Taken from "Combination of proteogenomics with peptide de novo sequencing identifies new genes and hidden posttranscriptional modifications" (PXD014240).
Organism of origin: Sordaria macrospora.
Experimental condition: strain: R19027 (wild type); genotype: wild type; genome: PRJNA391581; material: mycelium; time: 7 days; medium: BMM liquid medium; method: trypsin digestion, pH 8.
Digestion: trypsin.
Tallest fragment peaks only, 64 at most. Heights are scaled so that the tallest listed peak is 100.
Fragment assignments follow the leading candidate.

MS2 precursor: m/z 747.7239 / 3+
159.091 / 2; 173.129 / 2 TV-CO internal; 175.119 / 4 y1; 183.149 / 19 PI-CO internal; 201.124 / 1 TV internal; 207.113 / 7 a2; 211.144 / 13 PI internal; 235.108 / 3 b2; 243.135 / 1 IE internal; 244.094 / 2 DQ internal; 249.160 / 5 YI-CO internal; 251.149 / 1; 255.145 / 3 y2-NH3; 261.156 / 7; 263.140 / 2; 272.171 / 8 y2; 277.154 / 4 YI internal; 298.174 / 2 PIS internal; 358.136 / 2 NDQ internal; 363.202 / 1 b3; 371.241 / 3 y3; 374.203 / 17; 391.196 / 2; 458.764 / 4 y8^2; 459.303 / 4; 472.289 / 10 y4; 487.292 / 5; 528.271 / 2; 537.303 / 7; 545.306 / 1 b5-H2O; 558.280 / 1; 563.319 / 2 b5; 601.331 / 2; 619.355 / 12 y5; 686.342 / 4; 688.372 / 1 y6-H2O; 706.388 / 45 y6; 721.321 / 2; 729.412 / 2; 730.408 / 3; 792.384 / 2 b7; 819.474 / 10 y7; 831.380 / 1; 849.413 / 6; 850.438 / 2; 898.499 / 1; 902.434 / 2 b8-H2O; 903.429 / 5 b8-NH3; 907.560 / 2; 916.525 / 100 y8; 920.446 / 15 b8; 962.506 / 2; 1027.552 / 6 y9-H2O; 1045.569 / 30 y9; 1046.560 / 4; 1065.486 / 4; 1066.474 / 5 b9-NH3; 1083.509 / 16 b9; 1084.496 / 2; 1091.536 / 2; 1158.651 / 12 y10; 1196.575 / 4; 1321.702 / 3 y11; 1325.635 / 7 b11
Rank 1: AYKTVNDQYIEPISFTVPR
How sure: confident
Elemental formula: C103H157N25O31; Calculated monoisotopic mass: 2240.1477 Da; Error: +1.0 ppm; Share of listed intensity explained: 80%; Backbone bonds with an ion: 15 of 18; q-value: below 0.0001; Source protein: Coronin (SMACR_02227, A0A8S8ZN49); Residues: 338-356; Residues whose order the peaks leave open: A1-Y2, T4-V5, N6-D7